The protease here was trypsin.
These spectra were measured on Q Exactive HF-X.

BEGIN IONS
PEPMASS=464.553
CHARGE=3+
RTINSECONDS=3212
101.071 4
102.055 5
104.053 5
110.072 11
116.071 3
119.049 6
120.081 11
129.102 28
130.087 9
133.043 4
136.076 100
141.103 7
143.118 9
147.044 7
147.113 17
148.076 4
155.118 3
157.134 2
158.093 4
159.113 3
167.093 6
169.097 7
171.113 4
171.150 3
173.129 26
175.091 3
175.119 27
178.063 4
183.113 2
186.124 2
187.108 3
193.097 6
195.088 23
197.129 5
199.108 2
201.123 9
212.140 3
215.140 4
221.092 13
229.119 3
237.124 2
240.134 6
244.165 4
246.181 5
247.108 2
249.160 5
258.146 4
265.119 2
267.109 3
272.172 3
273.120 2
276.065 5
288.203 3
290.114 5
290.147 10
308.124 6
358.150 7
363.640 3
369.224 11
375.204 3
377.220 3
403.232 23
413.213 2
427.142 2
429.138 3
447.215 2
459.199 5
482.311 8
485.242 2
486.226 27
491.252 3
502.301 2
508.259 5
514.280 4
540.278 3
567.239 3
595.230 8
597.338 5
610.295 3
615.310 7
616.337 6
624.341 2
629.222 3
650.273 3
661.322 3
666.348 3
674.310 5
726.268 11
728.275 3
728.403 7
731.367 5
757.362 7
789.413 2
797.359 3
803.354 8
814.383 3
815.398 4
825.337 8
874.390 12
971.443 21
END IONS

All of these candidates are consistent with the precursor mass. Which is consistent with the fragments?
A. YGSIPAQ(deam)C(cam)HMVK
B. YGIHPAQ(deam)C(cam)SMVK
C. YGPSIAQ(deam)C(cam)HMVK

A.

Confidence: near certain
Assigned peaks: 104.053 [Imm-M]; 110.072 [Imm-H]; 129.102 [y(1)-H2O]; 130.087 [y(1)-NH3]; 133.043 [Imm-C(cam)]; 136.076 [Imm-Y]; 147.113 [y(1)]; 193.097 [a(2)]; 221.092 [b(2)]; 240.134 [int(GSI-H2O)]; 246.181 [y(2)]; 258.146 [int(GSI)]; 290.114 [b(3)-H2O]; 308.124 [b(3)]; 377.220 [y(3)]; 427.142 [int(Q(deam)C(cam)H)]; 429.138 [int(C(cam)HM)]; 486.226 [y(8) 2+]; 514.280 [y(4)]; 595.230 [int(PAQ(deam)C(cam)H)]; 674.310 [y(5)]; 726.268 [int(PAQ(deam)C(cam)HM)]; 803.354 [y(6)]; 874.390 [y(7)]; 971.443 [y(8)]